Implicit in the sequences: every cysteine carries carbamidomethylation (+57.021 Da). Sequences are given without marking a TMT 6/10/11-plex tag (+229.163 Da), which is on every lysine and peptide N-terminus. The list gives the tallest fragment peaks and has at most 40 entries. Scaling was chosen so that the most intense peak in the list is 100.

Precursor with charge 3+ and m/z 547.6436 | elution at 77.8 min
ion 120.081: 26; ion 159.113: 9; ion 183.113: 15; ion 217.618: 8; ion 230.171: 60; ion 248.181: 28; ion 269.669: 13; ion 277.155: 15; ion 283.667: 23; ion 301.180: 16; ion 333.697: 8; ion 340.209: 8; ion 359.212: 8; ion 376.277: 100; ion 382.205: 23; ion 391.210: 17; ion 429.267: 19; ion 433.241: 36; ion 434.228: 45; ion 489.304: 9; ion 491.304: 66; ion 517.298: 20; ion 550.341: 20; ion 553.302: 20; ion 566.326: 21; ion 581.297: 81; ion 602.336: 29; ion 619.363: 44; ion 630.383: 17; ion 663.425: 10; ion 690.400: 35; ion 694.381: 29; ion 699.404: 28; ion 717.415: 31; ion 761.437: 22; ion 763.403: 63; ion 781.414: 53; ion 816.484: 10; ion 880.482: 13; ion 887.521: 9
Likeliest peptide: GM(+15.99)FLSVAAQDK, probability 0.99
Modified residues: oxidation on M2 | Chemical formula: C67[13C]8H123N15[15N]2O21S | Theoretical neutral mass: 1639.9009 Da | Mass error: +4.9 ppm | Share of listed intensity explained: 71% | Bond coverage: 9 of 10 | From protein: Sushi domain-containing protein 2 (Susd2, Q9DBX3) | Protein positions: 545-555 | Organism: Mus musculus | Observed mass: 1639.909 Da
Matched peaks: y1 at 376.28; y2 at 491.30; y3 at 619.36; y4 at 690.40; y5 at 761.44; b2 at 434.23; b3 at 581.30; b4 at 694.38; b5 at 781.41; b6 at 880.48; y3-NH3 at 602.34; y3-H2O++ at 301.18; b3-CH4SO at 517.30; b4-CH4SO at 630.38; b5-CH4SO at 717.42; b5-H2O at 763.40; b6-CH4SO at 816.48; b7-CH4SO at 887.52; a3 at 553.30; immonium F at 120.08; cleaved tag at 230.17

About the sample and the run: Organism(s): Mus musculus. Recorded for this sample: material: spinal cord, Triton X-100 insoluble fraction; extract: 0.5% Triton X-100 insoluble fraction. Cleavage enzyme: trypsin. MS used: Orbitrap Fusion Lumos.